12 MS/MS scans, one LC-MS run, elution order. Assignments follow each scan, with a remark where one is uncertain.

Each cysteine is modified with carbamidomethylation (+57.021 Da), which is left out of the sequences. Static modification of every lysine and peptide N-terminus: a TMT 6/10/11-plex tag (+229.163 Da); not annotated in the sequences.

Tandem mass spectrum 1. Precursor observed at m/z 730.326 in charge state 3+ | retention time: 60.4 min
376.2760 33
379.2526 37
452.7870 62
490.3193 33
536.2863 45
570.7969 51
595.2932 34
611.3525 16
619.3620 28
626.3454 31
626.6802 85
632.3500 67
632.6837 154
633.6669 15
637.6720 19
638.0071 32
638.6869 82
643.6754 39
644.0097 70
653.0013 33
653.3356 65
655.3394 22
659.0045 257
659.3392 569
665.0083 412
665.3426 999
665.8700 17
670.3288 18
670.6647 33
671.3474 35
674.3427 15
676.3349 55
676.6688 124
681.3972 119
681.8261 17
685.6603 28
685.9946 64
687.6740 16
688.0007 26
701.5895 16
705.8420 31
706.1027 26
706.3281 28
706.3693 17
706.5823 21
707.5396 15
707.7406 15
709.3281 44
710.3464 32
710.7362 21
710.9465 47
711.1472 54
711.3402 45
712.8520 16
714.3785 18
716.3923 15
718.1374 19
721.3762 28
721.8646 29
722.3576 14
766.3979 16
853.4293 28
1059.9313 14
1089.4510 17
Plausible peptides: {"KS(+79.97)TFS(+79.97)S(+79.97)SM(+15.99)ENK": "45%", "KST(+79.97)FS(+79.97)S(+79.97)SM(+15.99)ENK": "35%", "KS(+79.97)TFS(+79.97)SS(+79.97)M(+15.99)ENK": "5%"}
These differ only in where the modification sits.
Source protein: Phosphatidylinositol 4-phosphate 5-kinase (PIP5K, Q8I239); Measured neutral mass: 2187.956 Da
Marked peaks for the first candidate: b_4-H3PO4(2+) at 452.7870, b_5-H3PO4(2+) at 536.2863, b_3-H3PO4(2+) at 379.2526, y_2 at 490.3193, y_1 at 376.2760, y_3 at 619.3620, y_5 at 853.4293, y_7-H3PO4 at 1089.4510, y_4 at 766.3979

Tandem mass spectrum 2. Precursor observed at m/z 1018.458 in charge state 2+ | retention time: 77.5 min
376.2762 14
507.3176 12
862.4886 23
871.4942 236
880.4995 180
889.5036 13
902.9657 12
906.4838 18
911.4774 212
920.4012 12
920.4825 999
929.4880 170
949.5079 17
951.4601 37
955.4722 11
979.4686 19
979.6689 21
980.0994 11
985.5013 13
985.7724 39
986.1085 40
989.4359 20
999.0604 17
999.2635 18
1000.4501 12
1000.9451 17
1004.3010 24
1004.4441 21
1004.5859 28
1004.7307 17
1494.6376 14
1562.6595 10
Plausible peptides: {"TLS(+79.97)RS(+79.97)LSNNS(+79.97)MK": "35%", "TLS(+79.97)RS(+79.97)LS(+79.97)NNSMK": "30%", "T(+79.97)LSRS(+79.97)LSNNS(+79.97)MK": "5%", "T(+79.97)LS(+79.97)RSLSNNS(+79.97)MK": "5%"}
These differ only in where the modification sits.
Measured neutral mass: 2034.901 Da
Marked peaks for the first candidate: y_6 at 989.4359, b_6-H3PO4 at 949.5079, y_1 at 376.2762, y_10-H3PO4 at 1494.6376, y_2 at 507.3176, b_11-H3PO4 at 1562.6595

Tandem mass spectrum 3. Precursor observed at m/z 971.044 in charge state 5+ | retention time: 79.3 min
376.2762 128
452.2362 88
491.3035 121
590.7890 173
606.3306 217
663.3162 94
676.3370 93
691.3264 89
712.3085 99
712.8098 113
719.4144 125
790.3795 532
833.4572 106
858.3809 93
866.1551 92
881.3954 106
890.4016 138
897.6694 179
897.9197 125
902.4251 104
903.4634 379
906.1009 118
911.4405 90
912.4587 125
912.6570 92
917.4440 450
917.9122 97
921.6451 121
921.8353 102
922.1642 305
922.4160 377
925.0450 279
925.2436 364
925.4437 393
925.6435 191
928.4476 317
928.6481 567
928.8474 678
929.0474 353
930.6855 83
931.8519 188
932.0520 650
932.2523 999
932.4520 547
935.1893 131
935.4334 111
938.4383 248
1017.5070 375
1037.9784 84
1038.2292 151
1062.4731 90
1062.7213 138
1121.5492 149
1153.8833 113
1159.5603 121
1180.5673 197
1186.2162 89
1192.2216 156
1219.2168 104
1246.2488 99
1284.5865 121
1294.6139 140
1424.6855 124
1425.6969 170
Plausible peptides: {"TSEENINYNSNNS(+79.97)NENS(+79.97)VQDKKS(+79.97)VEEHNIDDK": "45%", "TSEENINYNS(+79.97)NNS(+79.97)NENS(+79.97)VQDKKSVEEHNIDDK": "10%", "TSEENINYNS(+79.97)NNS(+79.97)NENSVQDKKS(+79.97)VEEHNIDDK": "10%", "TSEENINYNS(+79.97)NNSNENS(+79.97)VQDKKS(+79.97)VEEHNIDDK": "5%"}
These differ only in where the modification sits.
Measured neutral mass: 4850.184 Da
Marked peaks for the first candidate: b_5 at 790.3795, b_6 at 903.4634, b_7 at 1017.5070, y_3 at 606.3306, b_8 at 1180.5673, b_9 at 1294.6139, y_1 at 376.2762, y_4 at 719.4144, y_2 at 491.3035, y_5 at 833.4572, b_4 at 676.3370

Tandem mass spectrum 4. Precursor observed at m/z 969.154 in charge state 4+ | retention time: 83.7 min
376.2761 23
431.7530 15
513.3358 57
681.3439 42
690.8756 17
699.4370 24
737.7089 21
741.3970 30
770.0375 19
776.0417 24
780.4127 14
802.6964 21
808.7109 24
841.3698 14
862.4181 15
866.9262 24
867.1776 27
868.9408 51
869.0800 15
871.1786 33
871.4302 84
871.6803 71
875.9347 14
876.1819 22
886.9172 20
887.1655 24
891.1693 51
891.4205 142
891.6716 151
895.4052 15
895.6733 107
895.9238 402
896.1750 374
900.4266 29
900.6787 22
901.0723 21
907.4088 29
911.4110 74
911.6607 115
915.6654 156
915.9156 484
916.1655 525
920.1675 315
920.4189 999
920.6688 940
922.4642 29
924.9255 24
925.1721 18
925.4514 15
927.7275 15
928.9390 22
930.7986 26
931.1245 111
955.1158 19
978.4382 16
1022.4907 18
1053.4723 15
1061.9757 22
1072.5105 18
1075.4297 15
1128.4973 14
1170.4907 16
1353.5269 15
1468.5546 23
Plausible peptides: {"S(+79.97)YQGSQDYDDKES(+79.97)VNSS(+79.97)S(+79.97)QQYSVHK": "20%", "S(+79.97)YQGSQDYDDKES(+79.97)VNS(+79.97)SS(+79.97)QQYSVHK": "15%", "SYQGS(+79.97)QDYDDKES(+79.97)VNS(+79.97)S(+79.97)SQQYSVHK": "15%", "S(+79.97)YQGSQDYDDKES(+79.97)VNS(+79.97)S(+79.97)SQQYSVHK": "15%"}
These differ only in where the modification sits.
Measured neutral mass: 3872.587 Da
Marked peaks for the first candidate: y_2 at 513.3358, y_4 at 699.4370, b_10 at 1468.5546, y_1 at 376.2761, b_12-H3PO4(2+) at 928.9390, b_14-H3PO4(2+) at 1061.9757, y_15(3+) at 802.6964, b_6-H3PO4 at 862.4181, b_7 at 1075.4297, y_5(2+) at 431.7530, b_9 at 1353.5269

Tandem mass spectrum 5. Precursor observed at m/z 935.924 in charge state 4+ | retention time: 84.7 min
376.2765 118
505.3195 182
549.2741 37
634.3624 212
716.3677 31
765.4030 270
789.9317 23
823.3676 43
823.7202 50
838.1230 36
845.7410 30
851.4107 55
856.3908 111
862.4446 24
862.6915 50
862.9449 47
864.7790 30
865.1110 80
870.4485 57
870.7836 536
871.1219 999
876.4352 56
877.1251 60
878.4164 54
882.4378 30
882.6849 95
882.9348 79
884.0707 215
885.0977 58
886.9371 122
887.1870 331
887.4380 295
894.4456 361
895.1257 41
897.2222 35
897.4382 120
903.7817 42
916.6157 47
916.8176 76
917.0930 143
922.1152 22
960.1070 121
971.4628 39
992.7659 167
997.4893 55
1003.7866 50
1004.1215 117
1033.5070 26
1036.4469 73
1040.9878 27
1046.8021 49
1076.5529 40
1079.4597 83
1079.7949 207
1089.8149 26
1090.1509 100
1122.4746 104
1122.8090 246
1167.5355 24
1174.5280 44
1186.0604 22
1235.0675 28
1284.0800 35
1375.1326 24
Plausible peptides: {"NKNS(+79.97)DKS(+79.97)ETNDEEEVT(+79.97)VEMEEK": "45%", "NKNS(+79.97)DKSET(+79.97)NDEEEVT(+79.97)VEMEEK": "25%", "NKNSDKS(+79.97)ET(+79.97)NDEEEVT(+79.97)VEMEEK": "15%"}
These differ only in where the modification sits.
Source protein: Uncharacterized protein (PF3D7_0822900, Q8IB63); Measured neutral mass: 3739.667 Da
Marked peaks for the first candidate: y_5 at 894.4456, y_4 at 765.4030, b_21(3+)+i at 1122.8090, y_3 at 634.3624, b_20(3+)+i at 1079.7949, y_2 at 505.3195, b_18(3+) at 992.7659, y_1 at 376.2765, b_15(3+) at 856.3908, b_21(3+) at 1122.4746, b_20(3+) at 1079.4597, b_19(3+) at 1036.4469, y_5-H2O at 876.4352, y_7 at 1174.5280, b_14(3+) at 823.3676, y_7-H3PO4 at 1076.5529, b_5(2+) at 549.2741, b_15(2+) at 1284.0800, b_11(2+) at 1040.9878, b_17-H3PO4(2+) at 1375.1326

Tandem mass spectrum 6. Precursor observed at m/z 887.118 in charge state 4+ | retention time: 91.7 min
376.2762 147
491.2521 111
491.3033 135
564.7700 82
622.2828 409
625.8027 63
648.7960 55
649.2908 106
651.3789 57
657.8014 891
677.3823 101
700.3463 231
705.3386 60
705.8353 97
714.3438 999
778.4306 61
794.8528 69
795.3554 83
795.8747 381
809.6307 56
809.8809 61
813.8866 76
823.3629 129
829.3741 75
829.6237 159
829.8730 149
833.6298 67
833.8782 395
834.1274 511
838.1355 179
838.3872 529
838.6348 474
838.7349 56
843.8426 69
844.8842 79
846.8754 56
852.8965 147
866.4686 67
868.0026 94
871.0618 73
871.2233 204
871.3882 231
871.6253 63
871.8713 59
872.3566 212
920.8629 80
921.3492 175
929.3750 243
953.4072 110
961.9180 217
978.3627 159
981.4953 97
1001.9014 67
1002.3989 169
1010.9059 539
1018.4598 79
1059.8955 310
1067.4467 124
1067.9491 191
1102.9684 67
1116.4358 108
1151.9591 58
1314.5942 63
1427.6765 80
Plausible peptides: {"HIGNTNDM(+15.99)DAIYNGPS(+79.97)DVS(+79.97)HGS(+79.97)TWDK": "80%"}
Measured neutral mass: 3544.443 Da
Marked peaks: b_11(2+) at 714.3438, b_10(2+) at 657.8014, y_15-H3PO4(2+) at 1010.9059, b_9(2+) at 622.2828, b_12(2+) at 795.8747, y_15(2+) at 1059.8955, y_14-H3PO4(2+) at 929.3750, y_13-H3PO4(2+) at 872.3566, y_16-H3PO4(2+)+i at 1067.9491, y_13(2+) at 921.3492, y_14(2+) at 978.3627, y_1 at 376.2762, b_13(2+) at 852.8965, y_2 at 491.3033, y_16-H3PO4(2+) at 1067.4467, b_7(2+) at 491.2521, y_16(2+) at 1116.4358, b_10-NH3(2+) at 649.2908, y_3 at 677.3823, b_7 at 981.4953, b_11-NH3(2+) at 705.8353, b_8(2+) at 564.7700, b_11 at 1427.6765, y_12-H3PO4(2+) at 843.8426, y_17-H3PO4(2+) at 1102.9684, b_6 at 866.4686, b_10 at 1314.5942, y_4 at 778.4306, b_11-H2O(2+) at 705.3386, y_17(2+) at 1151.9591, b_4 at 651.3789, b_10-H2O(2+) at 648.7960

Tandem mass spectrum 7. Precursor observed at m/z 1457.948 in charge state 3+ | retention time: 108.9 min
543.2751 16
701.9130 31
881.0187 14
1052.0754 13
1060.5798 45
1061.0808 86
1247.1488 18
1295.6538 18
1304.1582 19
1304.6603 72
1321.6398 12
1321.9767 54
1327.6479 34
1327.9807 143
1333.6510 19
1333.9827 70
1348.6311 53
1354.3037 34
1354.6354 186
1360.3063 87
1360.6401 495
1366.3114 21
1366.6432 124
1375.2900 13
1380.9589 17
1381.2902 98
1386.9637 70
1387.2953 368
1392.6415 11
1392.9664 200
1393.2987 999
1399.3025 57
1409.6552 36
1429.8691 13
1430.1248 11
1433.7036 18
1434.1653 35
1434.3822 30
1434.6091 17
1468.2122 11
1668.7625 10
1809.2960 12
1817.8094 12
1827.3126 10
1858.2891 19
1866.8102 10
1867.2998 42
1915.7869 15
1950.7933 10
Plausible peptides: {"SRQGTQASKPFLSSADNEEDEES(+79.97)SFS(+79.97)S(+79.97)NDS(+79.97)K": "15%", "SRQGTQASKPFLSSADNEEDEES(+79.97)S(+79.97)FSS(+79.97)NDS(+79.97)K": "15%", "SRQGTQASKPFLSSADNEEDEES(+79.97)S(+79.97)FS(+79.97)SNDS(+79.97)K": "15%", "SRQGTQASKPFLSSADNEEDEESS(+79.97)FS(+79.97)S(+79.97)NDS(+79.97)K": "15%"}
These differ only in where the modification sits.
Measured neutral mass: 4370.822 Da
Marked peaks for the first candidate: b_16(2+)+i at 1061.0808, b_16(2+) at 1060.5798, b_9(2+) at 701.9130, b_20(2+) at 1304.1582, b_20-NH3(2+) at 1295.6538, y_2 at 543.2751, b_16-NH3(2+) at 1052.0754

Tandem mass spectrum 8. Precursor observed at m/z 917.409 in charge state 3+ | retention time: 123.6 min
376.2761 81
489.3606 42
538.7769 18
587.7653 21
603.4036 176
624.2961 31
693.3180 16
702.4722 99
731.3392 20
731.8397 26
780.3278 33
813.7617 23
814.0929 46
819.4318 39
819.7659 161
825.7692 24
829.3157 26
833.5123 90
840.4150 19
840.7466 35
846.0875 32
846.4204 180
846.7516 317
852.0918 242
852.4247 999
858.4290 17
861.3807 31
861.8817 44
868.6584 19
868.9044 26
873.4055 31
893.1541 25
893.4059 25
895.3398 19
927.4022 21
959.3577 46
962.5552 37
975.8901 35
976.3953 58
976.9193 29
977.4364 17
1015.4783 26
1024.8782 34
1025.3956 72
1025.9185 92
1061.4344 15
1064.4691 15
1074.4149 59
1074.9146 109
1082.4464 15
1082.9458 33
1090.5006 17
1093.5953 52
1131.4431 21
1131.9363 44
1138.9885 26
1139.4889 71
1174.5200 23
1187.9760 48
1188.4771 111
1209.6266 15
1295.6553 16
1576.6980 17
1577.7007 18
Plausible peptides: {"S(+79.97)NIS(+79.97)RNIS(+79.97)NSDMEMVNLK": "85%", "S(+79.97)NIS(+79.97)RNISNS(+79.97)DMEMVNLK": "10%"}
These differ only in where the modification sits.
Formula: C98[13C]8H185N28[15N]2O44P3S2; Cleavages seen: 11 of 17; Source protein: Protein CINCH (PF3D7_0407800, Q9U0K8); Measured neutral mass: 2749.205 Da; Order not fixed by the main ion series: S1-I3, S4-N6, S8-N9, S10-D11
Marked peaks for the first candidate: y_3 at 603.4036, b_17(2+)+i at 1188.4771, b_15(2+)+i at 1074.9146, y_4 at 702.4722, y_5 at 833.5123, y_1 at 376.2761, b_15(2+) at 1074.4149, b_14-H3PO4(2+)+i at 976.3953, y_7 at 1093.5953, b_17(2+) at 1187.9760, b_13(2+) at 959.3577, b_16(2+)+i at 1131.9363, y_2 at 489.3606, y_6 at 962.5552, b_14-H3PO4(2+) at 975.8901, b_14(2+) at 1024.8782, b_11-H3PO4(2+) at 780.3278, b_16-H3PO4(2+)+i at 1082.9458, b_3 at 624.2961, b_11(2+) at 829.3157, b_17-H3PO4(2+) at 1138.9885, y_13-H2O(2+) at 893.4059, b_7 at 1174.5200, b_16(2+) at 1131.4431, b_7(2+) at 587.7653, b_7-H3PO4(2+) at 538.7769, y_11+i at 1577.7007, y_11 at 1576.6980, y_9 at 1295.6553, b_4-H3PO4 at 693.3180, b_16-H3PO4(2+) at 1082.4464, b_6 at 1061.4344

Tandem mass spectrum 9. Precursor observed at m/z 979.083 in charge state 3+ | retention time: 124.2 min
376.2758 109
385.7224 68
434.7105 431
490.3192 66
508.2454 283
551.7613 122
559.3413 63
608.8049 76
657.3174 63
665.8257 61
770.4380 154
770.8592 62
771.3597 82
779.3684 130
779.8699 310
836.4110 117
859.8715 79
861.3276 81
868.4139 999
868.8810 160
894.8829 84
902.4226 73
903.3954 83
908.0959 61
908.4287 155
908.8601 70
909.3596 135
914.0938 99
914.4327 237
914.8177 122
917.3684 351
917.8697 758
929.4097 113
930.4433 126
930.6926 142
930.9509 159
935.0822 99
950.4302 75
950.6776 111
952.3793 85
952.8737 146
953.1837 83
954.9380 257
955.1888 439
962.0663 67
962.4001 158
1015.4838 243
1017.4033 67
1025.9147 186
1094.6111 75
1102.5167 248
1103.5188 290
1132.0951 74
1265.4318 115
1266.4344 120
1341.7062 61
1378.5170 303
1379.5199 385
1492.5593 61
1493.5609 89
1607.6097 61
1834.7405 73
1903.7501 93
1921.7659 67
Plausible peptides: {"NTS(+79.97)NDS(+79.97)EQINNNLSFPNS(+79.97)NK": "50%", "NT(+79.97)SNDS(+79.97)EQINNNLSFPNS(+79.97)NK": "30%", "NT(+79.97)S(+79.97)NDSEQINNNLSFPNS(+79.97)NK": "15%"}
These differ only in where the modification sits.
Source protein: Uncharacterized protein (PF3D7_0822900, Q8IB63); Measured neutral mass: 2934.227 Da
Marked peaks for the first candidate: y_5 at 868.4139, y_5(2+) at 434.7105, b_9+i at 1379.5199, b_9 at 1378.5170, y_7+i at 1103.5188, y_6(2+) at 508.2454, y_7 at 1102.5167, y_6 at 1015.4838, y_5-H3PO4 at 770.4380, y_11(2+) at 779.3684, y_7(2+) at 551.7613, b_8+i at 1266.4344, b_8 at 1265.4318, y_1 at 376.2758, b_14-NH3 at 1903.7501, b_10+i at 1493.5609, y_4 at 771.3597, y_5-H3PO4(2+) at 385.7224, y_2 at 490.3192, y_3 at 657.3174, y_3-H3PO4 at 559.3413, y_11-NH3(2+) at 770.8592, b_10 at 1492.5593

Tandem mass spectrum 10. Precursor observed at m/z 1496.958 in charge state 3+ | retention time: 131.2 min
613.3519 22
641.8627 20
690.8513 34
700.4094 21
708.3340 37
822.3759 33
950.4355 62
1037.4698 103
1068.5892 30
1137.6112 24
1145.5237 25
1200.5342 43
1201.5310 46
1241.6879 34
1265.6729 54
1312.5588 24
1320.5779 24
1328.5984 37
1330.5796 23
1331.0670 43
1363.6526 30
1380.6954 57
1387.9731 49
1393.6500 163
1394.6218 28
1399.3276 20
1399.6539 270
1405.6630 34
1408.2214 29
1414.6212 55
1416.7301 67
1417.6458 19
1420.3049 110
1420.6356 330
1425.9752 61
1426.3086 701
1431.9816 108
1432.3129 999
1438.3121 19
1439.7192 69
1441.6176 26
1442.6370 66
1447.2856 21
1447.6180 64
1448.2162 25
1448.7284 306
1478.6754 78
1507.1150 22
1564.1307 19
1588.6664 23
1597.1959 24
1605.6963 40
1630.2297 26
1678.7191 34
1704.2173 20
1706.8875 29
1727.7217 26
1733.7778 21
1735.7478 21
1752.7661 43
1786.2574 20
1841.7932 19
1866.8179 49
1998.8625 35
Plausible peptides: {"QS(+79.97)SVKS(+79.97)QNNAS(+79.97)GENFSQMNFYNQYSGANFEQER": "25%", "QS(+79.97)SVKS(+79.97)QNNASGENFS(+79.97)QMNFYNQYSGANFEQER": "20%", "QSS(+79.97)VKS(+79.97)QNNAS(+79.97)GENFSQMNFYNQYSGANFEQER": "20%", "QSS(+79.97)VKS(+79.97)QNNASGENFS(+79.97)QMNFYNQYSGANFEQER": "15%"}
These differ only in where the modification sits.
Measured neutral mass: 4487.852 Da
Marked peaks for the first candidate: y_9 at 1037.4698, y_12 at 1442.6370, y_8 at 950.4355, b_7-H3PO4 at 1265.6729, y_15 at 1866.8179, y_10+i at 1201.5310, y_10 at 1200.5342, y_14 at 1752.7661, y_13 at 1605.6963, y_5 at 708.3340, y_11 at 1328.5984, y_6 at 822.3759, b_7 at 1363.6526, b_5 at 1068.5892, b_6-H3PO4 at 1137.6112, y_13-NH3 at 1588.6664, y_22(2+) at 1330.5796, b_4-H3PO4 at 613.3519, y_14-NH3 at 1735.7478

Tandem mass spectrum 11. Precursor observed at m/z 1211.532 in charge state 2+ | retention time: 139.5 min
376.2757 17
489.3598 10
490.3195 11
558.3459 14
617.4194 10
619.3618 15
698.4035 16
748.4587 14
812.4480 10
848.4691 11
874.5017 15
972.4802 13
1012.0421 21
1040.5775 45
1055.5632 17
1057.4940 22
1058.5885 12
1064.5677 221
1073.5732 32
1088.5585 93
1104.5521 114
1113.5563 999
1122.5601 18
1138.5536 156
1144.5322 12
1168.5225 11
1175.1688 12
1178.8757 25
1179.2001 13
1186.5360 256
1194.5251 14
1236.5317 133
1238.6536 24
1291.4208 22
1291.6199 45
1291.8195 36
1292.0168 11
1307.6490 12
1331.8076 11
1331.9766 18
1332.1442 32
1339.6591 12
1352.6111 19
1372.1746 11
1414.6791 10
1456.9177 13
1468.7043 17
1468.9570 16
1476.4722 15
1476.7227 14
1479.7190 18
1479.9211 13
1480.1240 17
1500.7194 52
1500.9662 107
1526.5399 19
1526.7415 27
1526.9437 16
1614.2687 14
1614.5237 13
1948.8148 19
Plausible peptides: {"SIQAS(+79.97)NFEPS(+79.97)GS(+79.97)MQLK": "95%"}
Formula: C89[13C]8H161N22[15N]2O39P3S; Cleavages seen: 8 of 15; Source protein: Inner membrane complex protein 1c, putative (PF3D7_1003600, Q8IK01); Measured neutral mass: 2421.049 Da; Order not fixed by the main ion series: S1-Q3, A4-F7, P9-S10, G11-S12
Marked peaks: b_8 at 1186.5360, y_8-H3PO4 at 1138.5536, y_8 at 1236.5317, b_8-H3PO4 at 1088.5585, b_7 at 1057.4940, b_10-H3PO4 at 1352.6111, b_15-H3PO4 at 1948.8148, y_1 at 376.2757, b_5-H3PO4 at 698.4035, y_6-H3PO4 at 874.5017, b_3 at 558.3459, y_4 at 748.4587, y_6 at 972.4802, b_8-H2O at 1168.5225, y_2 at 489.3598, y_3 at 617.4194, b_6-H3PO4 at 812.4480

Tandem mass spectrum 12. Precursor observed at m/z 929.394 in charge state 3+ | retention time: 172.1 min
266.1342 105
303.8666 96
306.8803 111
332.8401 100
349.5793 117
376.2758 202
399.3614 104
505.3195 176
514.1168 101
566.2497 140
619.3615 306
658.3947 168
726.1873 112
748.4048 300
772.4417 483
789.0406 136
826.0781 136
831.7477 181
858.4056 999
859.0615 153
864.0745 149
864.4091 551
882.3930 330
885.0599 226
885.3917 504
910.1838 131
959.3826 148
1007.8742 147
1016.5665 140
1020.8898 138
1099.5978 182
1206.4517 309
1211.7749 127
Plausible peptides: {"DILSNPFT(+79.97)TS(+79.97)S(+79.97)YNEENEK": "25%", "DILSNPFTT(+79.97)S(+79.97)S(+79.97)YNEENEK": "20%", "DILSNPFTTS(+79.97)S(+79.97)Y(+79.97)NEENEK": "10%", "DILSNPFT(+79.97)T(+79.97)SS(+79.97)YNEENEK": "5%"}
These differ only in where the modification sits.
Measured neutral mass: 2785.160 Da
Marked peaks for the first candidate: b_5 at 772.4417, y_3 at 619.3615, y_4 at 748.4048, y_1 at 376.2758, b_8-H3PO4 at 1099.5978, y_2 at 505.3195, b_4 at 658.3947, y_13(2+) at 1007.8742, b_7 at 1016.5665

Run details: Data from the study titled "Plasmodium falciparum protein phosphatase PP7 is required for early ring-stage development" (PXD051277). Material from Plasmodium falciparum 3D7 was analysed. The sample: strain: 3D7 DiCre PP7-HA:loxP; material: schizonts (saponin-lysed parasite pellet); medium: RPMI 1640 with Albumax II in human erythrocytes; extract: SMOAC phosphopeptide enrichment, basic reversed-phase fractionation; tmt channels: vehicle (DMSO) vs rapamycin-induced PP7 disruption, 5 each; fraction: fraction 4. Proteolysis was carried out with trypsin. Note that the data were acquired on Orbitrap Eclipse with CID fragmentation.